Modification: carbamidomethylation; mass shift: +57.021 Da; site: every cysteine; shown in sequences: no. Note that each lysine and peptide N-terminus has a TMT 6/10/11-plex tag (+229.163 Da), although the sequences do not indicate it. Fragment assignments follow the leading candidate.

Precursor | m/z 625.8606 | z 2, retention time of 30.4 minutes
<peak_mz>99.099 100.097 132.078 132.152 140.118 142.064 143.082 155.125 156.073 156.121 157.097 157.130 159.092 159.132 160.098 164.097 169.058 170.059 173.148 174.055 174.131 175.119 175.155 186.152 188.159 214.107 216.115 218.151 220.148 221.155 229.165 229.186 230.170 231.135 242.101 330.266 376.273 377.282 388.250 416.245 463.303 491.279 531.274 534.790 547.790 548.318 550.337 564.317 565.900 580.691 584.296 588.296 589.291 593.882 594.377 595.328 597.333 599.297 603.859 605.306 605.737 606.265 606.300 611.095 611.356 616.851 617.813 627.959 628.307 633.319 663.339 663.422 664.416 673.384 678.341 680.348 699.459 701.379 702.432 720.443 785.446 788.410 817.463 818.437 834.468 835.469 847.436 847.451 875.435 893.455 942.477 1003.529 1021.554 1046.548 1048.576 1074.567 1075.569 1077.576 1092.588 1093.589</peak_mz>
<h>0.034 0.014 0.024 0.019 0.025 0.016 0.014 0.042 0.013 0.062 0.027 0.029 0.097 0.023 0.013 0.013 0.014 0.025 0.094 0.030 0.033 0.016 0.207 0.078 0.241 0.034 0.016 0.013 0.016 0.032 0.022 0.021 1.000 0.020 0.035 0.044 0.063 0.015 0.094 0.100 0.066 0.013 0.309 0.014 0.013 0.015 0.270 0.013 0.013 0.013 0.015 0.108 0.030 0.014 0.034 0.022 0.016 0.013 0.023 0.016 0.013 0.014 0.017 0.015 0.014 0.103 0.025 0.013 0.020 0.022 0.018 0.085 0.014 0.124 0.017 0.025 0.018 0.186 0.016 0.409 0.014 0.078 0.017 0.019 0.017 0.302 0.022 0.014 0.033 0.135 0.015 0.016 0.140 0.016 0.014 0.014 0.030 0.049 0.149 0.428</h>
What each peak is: y1 +K (376.273), y2 +S (463.303), y3 +S (550.337), y4 +I (663.422), y5 +G (720.443), y6 +D (835.469), b1 +W (416.245), b2 +D (531.274), b3 +G (588.296), b4 +I (701.379), b5 +S (788.410), b6 +S (875.435), y5-18 (702.432), y6-18 (817.463), y6-17 (818.437), a1 (388.250), a4 (673.384), a6 (847.451), precursor-18^2+ (616.851), Imm-W (159.092), tag ion (230.170)
Proposed peptide: WDGISSK [near certain, 99%]
Mods: only the fixed ones
Molecular formula: C51[13C]8H93N11[15N]2O16
Monoisotopic mass: 1249.7072 Da
Mass error: -0.5 ppm
Share of listed intensity explained: 54%
Cleavages seen: 6 of 6
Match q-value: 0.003
Measured neutral mass: 1249.707 Da
Termini: one end was not made by the enzyme
Order not fixed by the main ion series: none

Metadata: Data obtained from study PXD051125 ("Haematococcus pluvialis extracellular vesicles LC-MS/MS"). The study profiles the proteins of extracellular vesicles isolated from the culture medium of the microalga Haematococcus pluvialis at three growth stages (green vegetative motile, green nonmotile, red nonmotile cyst), grown under high light and sodium acetate stress. Two biological replicates per stage were TMT-labelled, pooled, and fractionated by HPLC before LC-MS/MS. Conditions of this sample: organism: Haematococcus pluvialis; material: extracellular vesicles from culture medium; treatment: high light (350 µmol/m2/s) and sodium acetate (45 mM) stress; extract: exosome protein extraction kit, tryptic peptides; method: TMT labelling, HPLC fractionation, LC-MS/MS. enzyme=trypsin.